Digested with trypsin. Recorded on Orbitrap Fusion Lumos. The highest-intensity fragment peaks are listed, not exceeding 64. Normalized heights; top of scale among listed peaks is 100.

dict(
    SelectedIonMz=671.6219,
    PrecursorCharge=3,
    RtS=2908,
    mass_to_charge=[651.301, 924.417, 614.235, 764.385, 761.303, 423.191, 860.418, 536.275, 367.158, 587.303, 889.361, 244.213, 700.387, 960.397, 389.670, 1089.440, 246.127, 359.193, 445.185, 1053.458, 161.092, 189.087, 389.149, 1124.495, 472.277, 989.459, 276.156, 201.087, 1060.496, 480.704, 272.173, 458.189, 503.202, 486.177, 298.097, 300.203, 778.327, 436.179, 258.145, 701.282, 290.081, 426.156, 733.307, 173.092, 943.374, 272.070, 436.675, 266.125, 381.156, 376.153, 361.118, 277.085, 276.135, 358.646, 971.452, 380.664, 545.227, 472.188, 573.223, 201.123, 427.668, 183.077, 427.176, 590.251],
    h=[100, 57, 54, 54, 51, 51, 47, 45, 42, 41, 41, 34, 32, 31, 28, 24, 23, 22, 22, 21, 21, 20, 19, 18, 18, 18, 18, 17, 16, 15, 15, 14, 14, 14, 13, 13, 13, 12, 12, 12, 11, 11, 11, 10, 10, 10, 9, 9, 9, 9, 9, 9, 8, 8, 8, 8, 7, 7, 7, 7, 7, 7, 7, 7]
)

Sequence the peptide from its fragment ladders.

The precursor, m/z 671.6219 with charge state 3+, has neutral mass 2011.844 Da.

y ladder as read from the C-terminus, with water plus a proton (19.018) as the base:
y2 276.156: +257.138 = a gap (could be E + K, or R + T, in either order)
y3 423.191: +147.035 = M(+15.99)
y4 536.275: +113.084 = L/I
y5 651.301: +115.026 = D
y6 764.385: +113.084 = L/I
y7 924.417: +160.032 = C(+57.02)
y8 1053.458: +129.041 = E
y9 1124.495: +71.037 = A
Remainder from the last y ion to MH+: 888.36 = a gap, left open

Reading the b ions from the N-terminus, with a proton (1.007) as the start:
b2 189.087: +188.080 = a gap (could be G + M, or S + T, in either order)
b4 486.177: +297.090 = a gap (could be C(+57.02) + H, in either order)
b5 614.235: +128.058 = Q
b6 761.303: +147.068 = F
b7 889.361: +128.058 = Q
b8 960.397: +71.036 = A
b9 1089.440: +129.043 = E

The steps fix {188.080}{297.090}QFQAEC(cam)LDLM(ox){257.138}, where a mass stands for residues that they leave open. Each L may be isoleucine.

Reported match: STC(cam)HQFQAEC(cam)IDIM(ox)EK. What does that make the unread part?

Gap 188.080 -> ST (188.080)
Gap 297.090 -> C(cam)H (297.090)
Gap 257.138 -> EK (257.138)
Whole peptide: calculated 2011.844 Da, measured 2011.844.

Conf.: 99%
Assignments: 161.092 a2, 173.092 internal-AE-CO, 183.077 internal-AE-H2O, 189.087 b2, 201.087 internal-AE, 258.145 y2-H2O, 266.125 internal-HQ, 272.070 internal-EC(cam)-H2O, 276.135 internal-QF, 276.156 y2, 277.085 internal-M(ox)E, 290.081 internal-EC(cam), 298.097 internal-C(cam)H, 359.193 y3-CH4SO, 361.118 internal-AEC(cam), 376.153 internal-DIM(ox), 381.156 b6²⁺, 389.149 internal-C(cam)ID, 423.191 y3, 426.156 internal-C(cam)HQ, 436.179 b7-H2O²⁺, 436.675 b7-NH3²⁺, 445.185 b7²⁺, 472.188 b8-NH3²⁺, 472.277 y4-CH4SO, 480.704 b8²⁺, 486.177 b4, 536.275 y4, 545.227 b9²⁺, 573.223 internal-C(cam)HQF, 587.303 y5-CH4SO, 614.235 b5, 651.301 y5, 700.387 y6-CH4SO, 733.307 a6, 761.303 b6, 764.385 y6, 860.418 y7-CH4SO, 889.361 b7, 924.417 y7, 943.374 b8-NH3, 960.397 b8, 989.459 y8-CH4SO, 1053.458 y8, 1060.496 y9-CH4SO, 1089.440 b9, 1124.495 y9